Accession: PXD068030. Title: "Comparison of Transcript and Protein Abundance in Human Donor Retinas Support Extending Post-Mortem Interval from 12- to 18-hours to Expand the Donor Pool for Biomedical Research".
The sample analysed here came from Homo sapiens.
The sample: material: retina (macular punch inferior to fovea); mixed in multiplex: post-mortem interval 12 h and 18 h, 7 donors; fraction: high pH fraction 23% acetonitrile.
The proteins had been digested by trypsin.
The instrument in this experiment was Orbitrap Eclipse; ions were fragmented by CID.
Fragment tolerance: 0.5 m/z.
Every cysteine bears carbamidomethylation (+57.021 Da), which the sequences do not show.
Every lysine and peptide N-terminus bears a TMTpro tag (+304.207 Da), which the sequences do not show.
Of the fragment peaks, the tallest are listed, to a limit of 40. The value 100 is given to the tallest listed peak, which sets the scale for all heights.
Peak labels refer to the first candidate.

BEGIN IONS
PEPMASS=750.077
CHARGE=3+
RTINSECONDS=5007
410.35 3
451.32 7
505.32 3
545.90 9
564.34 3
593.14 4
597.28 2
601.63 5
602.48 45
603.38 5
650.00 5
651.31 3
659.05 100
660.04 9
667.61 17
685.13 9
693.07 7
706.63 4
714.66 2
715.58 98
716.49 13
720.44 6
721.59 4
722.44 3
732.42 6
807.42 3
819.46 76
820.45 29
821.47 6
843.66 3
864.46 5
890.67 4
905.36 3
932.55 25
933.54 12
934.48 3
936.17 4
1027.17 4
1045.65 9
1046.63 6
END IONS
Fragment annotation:
451.32  y3
564.34  y4
651.31  y5
819.46  y7
410.35  y7^2
932.55  y8
1045.65  y9
693.07  y12^2
720.44  b4
807.42  b5
864.46  b6
545.90  b8^2
602.48  b9^2
659.05  b10^2
715.58  b11^2
820.45  y7 isotope
1046.63  y9 isotope
Assignment: TQDASGPELILPASIEFR
Confidence: high
PTMs: only the fixed ones | Intensity explained: 77% | Backbone bonds with an ion: 10 of 17 | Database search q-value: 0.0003 | From protein: Afadin (AFDN, P55196) | Protein positions: 591-608 | Species: Homo sapiens | Neutral mass: 2247.209 Da | Order taken from the database: T1-A4, P7-E8, P12-A13, E16-R18